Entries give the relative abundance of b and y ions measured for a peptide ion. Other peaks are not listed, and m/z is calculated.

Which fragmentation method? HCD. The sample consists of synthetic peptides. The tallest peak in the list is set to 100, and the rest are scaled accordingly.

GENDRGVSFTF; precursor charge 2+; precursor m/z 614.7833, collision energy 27
166.086	50 y1+;
187.071	7 b2+;
267.134	80 y2+;
301.114	1 b3+;
408.186	2 b8++;
414.202	4 y3+;
481.720	5 b9++;
501.234	5 y4+;
532.244	23 b10++;
572.242	5 b5+;
728.332	51 b7+;
813.425	2 y7+;
815.364	39 b8+;
928.452	2 y8+;
962.433	100 b9+;
1042.495	11 y9+;
1063.480	50 b10+

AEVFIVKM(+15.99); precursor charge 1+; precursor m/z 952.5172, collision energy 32
166.053	11 y1+;
201.087	28 b2+;
294.148	56 y2+;
300.155	100 b3+;
393.217	28 y3+;
447.224	87 b4+;
506.301	7 y4+;
560.308	46 b5+;
653.369	6 y5+;
659.376	13 b6+;
752.438	1 y6+

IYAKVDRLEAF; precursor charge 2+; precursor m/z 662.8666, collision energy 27
166.086	29 y1+;
237.123	17 y2+;
277.155	54 b2+;
348.192	21 b3+;
489.274	21 y8++;
524.793	58 y9++;
544.809	42 b9++;
575.355	12 b5+;
580.327	46 b10++;
606.325	71 y10++;
635.351	8 y5+;
690.382	8 b6+;
750.378	42 y6+;
849.446	83 y7+;
977.541	46 y8+;
1048.579	100 y9+;
1088.610	12 b9+;
1159.647	8 b10+;
1211.642	12 y10+